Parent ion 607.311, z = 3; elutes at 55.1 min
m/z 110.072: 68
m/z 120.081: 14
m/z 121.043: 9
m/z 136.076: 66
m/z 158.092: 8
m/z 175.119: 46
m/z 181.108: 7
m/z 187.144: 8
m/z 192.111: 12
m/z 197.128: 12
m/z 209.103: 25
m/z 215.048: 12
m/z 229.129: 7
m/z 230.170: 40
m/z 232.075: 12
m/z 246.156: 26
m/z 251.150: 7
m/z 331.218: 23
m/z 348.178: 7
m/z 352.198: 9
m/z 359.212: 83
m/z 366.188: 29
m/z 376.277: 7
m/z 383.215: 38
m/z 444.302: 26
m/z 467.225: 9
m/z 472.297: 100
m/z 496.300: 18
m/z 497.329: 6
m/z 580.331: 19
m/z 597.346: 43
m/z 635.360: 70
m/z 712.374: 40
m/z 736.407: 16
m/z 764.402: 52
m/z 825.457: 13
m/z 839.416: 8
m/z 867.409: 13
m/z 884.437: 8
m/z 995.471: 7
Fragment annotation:
y(1) +R 175.119
y(2) +A 246.156
y(3) +H 383.215
y(3)++ 192.111
y(4) +I 496.300
y(5) +T 597.346
y(6) +D 712.374
y(7) +L 825.457
b(1) +(+229.16)-E 359.212
b(2) +L 472.297
b(3) +Y 635.360
b(4) +E 764.402
b(5) +C 867.409
b(6) +Q 995.471
y(1)-NH3 158.092
y(2)-NH3 229.129
y(3)-NH3 366.188
y(6)-NH3++ 348.178
a(1) 331.218
a(2) 444.302
a(4) 736.407
a(5) 839.416
internal-HA-CO 181.108
internal-HA 209.103
internal-CQ 232.075
internal-IH 251.150
internal-TIH 352.198
internal-DTIH 467.225
immonium H 110.072
immonium Y 136.076
cleaved tag 230.170
First choice: (+229.16)-ELYECQLDTIHAR
Chance of being right: 99%
PTMs: a TMT 6/10/11-plex tag on the N-terminus
Elemental formula: C76[13C]4H127N20[15N]O25S
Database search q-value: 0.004
Residues the ladder does not order: none

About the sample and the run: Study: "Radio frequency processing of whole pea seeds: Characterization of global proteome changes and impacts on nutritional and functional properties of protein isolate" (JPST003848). The sample under study is from Lathyrus oleraceus subsp. oleraceus. Experimental condition: material: seed protein isolate. Digestion of the proteins employed trypsin. These are HCD spectra acquired on Q Exactive.